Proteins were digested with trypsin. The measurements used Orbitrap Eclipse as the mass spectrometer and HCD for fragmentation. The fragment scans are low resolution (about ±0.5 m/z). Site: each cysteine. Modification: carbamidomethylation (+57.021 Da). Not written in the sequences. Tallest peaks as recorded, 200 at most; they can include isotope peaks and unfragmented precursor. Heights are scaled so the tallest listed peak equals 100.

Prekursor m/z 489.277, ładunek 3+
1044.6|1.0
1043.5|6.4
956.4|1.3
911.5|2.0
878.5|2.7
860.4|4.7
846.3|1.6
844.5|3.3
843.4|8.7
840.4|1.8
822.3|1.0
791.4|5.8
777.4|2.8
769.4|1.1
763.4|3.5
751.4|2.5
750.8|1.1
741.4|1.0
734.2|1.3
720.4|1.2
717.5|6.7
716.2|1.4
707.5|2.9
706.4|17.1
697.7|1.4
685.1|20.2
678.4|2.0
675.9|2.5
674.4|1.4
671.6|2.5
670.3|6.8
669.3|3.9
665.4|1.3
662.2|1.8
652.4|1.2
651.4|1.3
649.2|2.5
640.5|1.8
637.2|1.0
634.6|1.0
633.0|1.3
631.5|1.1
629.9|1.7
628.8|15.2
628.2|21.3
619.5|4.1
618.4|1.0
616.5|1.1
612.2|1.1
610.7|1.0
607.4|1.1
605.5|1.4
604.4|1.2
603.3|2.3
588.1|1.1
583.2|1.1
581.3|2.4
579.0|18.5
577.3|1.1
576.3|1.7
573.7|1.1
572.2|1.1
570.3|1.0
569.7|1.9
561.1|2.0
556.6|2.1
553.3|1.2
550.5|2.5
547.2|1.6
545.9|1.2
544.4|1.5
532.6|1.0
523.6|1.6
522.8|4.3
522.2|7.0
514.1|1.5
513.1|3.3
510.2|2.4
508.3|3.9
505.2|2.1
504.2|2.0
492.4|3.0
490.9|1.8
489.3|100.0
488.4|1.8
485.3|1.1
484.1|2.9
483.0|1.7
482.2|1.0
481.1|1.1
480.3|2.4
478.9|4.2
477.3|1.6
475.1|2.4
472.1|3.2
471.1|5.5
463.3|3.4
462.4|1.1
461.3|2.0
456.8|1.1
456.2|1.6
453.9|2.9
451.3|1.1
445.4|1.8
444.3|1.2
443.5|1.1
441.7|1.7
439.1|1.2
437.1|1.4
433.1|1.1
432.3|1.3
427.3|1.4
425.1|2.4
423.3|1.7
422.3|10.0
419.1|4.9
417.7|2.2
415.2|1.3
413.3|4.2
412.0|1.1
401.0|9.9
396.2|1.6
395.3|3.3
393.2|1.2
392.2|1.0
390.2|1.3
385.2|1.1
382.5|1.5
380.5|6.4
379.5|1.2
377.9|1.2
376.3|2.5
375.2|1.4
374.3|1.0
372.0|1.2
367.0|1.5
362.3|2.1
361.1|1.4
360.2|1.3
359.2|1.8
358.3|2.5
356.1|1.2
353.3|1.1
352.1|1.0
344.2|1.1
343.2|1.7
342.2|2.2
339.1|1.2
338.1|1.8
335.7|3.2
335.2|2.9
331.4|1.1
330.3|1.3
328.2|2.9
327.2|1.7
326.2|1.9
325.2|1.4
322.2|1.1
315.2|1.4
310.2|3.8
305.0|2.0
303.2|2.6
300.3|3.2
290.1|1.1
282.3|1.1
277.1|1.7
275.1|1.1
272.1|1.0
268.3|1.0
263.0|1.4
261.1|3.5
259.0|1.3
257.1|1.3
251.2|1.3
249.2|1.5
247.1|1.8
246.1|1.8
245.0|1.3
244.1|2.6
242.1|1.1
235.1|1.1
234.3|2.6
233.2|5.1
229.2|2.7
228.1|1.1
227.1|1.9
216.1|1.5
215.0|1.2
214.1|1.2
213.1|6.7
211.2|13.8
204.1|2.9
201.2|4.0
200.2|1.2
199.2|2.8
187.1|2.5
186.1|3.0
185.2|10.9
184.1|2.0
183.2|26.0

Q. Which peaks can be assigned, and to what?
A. 204.1 -> y2 +GK; 362.3 -> y4 +GT; 463.3 -> y5 +T; 649.2 -> y6 +W; 706.4 -> y7 +G; 843.4 -> y8 +H; 422.3 -> y8(2+); 478.9 -> y9(2+) +L; 1043.5 -> y10 +S; 522.2 -> y10(2+); 579.0 -> y11(2+) +L; 628.2 -> y12(2+) +V; 685.1 -> y13(2+) +L; 211.2 -> b2 +PL; 310.2 -> b3 +V; 510.2 -> b5 +LS; 581.3 -> b11(2+); 492.4 -> b5-H2O; 183.2 -> a2; 707.5 -> y7 M+1; 844.5 -> y8 M+1; 1044.6 -> y10 M+1

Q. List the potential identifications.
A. PLVLSLHGWTGTGK (firm, 99%)

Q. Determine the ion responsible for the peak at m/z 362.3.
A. Ion y4 is the peak at m/z 362.3: the last 4 residues (GTGK), charge 1+.

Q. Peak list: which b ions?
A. b2, b3, b5 and b11.

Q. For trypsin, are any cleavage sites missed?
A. There are none.

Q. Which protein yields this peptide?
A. Torsin-2A (Tor2a, Q8R1J9), residues 86 to 99.